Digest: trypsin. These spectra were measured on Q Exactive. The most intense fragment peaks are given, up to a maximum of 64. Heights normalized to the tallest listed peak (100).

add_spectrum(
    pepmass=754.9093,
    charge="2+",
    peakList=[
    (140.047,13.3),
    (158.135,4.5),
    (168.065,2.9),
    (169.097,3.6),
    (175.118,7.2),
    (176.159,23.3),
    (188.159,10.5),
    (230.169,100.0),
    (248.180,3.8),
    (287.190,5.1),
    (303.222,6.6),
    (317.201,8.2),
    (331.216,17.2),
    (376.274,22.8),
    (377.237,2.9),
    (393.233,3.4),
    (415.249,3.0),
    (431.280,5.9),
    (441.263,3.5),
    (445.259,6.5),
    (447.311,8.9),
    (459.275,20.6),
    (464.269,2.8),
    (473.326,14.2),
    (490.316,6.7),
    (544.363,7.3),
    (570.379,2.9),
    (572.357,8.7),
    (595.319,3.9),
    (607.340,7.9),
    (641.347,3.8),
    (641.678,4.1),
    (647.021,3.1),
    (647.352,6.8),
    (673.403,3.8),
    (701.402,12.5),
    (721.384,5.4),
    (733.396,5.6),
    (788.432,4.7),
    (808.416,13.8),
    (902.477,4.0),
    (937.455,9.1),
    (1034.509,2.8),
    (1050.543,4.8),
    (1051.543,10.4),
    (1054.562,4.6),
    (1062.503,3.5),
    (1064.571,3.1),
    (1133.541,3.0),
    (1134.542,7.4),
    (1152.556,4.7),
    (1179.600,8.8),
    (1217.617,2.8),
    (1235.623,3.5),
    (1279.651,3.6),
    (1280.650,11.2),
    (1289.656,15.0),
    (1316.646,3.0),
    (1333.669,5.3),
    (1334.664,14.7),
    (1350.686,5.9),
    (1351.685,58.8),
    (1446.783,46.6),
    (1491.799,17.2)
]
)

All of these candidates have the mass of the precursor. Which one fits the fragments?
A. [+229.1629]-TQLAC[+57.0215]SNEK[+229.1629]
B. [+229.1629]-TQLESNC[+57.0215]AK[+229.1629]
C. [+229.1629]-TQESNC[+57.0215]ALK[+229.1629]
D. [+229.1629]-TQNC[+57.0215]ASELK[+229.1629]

Selected: B, [+229.1629]-TQLESNC[+57.0215]AK[+229.1629]. b and y ions with a match: 7 for A, 15 for B, 5 for C and 5 for D.

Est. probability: 99%
Annotation:
230.17: whole tag
303.22: a1+
331.22: b1+
376.27: y1+
431.28: a2+
441.26: b2-H2O+
447.31: y2+
459.28: b2+
544.36: a3+
572.36: b3+
607.34: y3+
673.40: a4+
701.40: b4+
721.38: y4+
788.43: b5+
808.42: y5+
902.48: b6+
937.46: y6+
1034.51: a7+
1050.54: y7+
1062.50: b7+
1133.54: b8+